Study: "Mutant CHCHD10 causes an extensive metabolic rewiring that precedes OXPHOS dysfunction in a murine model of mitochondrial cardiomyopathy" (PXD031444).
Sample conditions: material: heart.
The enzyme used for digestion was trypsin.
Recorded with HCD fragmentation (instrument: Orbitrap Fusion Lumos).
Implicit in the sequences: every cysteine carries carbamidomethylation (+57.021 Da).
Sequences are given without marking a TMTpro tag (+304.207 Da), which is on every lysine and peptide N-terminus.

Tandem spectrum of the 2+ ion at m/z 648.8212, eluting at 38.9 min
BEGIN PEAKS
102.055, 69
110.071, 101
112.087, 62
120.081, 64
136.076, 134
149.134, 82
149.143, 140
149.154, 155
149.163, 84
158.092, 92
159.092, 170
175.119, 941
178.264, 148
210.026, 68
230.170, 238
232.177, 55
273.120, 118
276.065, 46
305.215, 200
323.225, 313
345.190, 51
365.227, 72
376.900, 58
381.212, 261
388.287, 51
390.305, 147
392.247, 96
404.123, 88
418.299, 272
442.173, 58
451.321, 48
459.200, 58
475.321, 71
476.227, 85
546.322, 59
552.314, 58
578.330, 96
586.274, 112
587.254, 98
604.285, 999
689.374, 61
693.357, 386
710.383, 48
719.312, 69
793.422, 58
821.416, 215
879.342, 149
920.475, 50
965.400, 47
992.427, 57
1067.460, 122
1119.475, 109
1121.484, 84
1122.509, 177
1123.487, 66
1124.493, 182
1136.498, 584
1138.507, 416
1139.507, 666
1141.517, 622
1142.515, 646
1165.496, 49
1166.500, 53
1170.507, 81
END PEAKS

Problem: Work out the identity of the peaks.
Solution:
112.087 immonium R-NH3
158.092 y1-NH3
159.092 immonium W
175.119 y1
273.120 y2-NH3
305.215 intact tag
390.305 a1
404.123 int CDQ
418.299 b1
459.200 y3-NH3
476.227 y3
578.330 b2
586.274 y4-H2O
587.254 y4-NH3
604.285 y4
693.357 b3
719.312 y5
793.422 a4
821.416 b4
879.342 y6

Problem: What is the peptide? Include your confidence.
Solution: ICDQWDR
Confidence: 99%
Could also be: none

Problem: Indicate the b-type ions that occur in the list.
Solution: b1, b2, b3 and b4.